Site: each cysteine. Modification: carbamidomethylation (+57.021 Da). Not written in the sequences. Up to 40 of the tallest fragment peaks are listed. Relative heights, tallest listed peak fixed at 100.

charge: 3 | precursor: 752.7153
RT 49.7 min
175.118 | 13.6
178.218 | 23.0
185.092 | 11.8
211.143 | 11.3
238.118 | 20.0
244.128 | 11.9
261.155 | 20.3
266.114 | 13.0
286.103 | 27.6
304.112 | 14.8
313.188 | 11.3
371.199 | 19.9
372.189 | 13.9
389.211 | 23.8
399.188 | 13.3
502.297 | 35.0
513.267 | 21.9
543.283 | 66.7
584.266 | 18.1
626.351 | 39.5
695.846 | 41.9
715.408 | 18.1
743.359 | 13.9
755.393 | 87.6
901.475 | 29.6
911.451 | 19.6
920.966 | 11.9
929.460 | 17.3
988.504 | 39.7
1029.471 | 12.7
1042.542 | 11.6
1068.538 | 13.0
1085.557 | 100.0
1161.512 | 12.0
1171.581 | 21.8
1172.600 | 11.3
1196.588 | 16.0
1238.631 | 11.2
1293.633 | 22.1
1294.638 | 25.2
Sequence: ESSLPSKEALEPSGENVIQNK (99%)
Calculated mass: 2255.1281 Da
Mass error: -1.8 ppm
Backbone bonds with an ion: 10 of 20
Species: Homo sapiens
Peak annotations: int. PS = 185.092, int. LP = 211.143, y2-NH3 = 244.128, y2 = 261.155, b3-H2O = 286.103, b3 = 304.112, int. PSK = 313.188, y3-NH3 = 372.189, y3 = 389.211, b4-H2O = 399.188, y4 = 502.297, b10-NH3^2 = 513.267, y10^2 = 543.283, int. PSGENV = 584.266, int. PSKEAL = 626.351, y6 = 715.408, y8 = 901.475, b9-H2O = 911.451, b9 = 929.460, y9 = 988.504, b10 = 1042.542, y10-NH3 = 1068.538, y10 = 1085.557, b11 = 1171.581, y11-H2O = 1196.588

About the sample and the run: Organism: Homo sapiens. enzyme=trypsin. Acquisition was done on Orbitrap Fusion Lumos.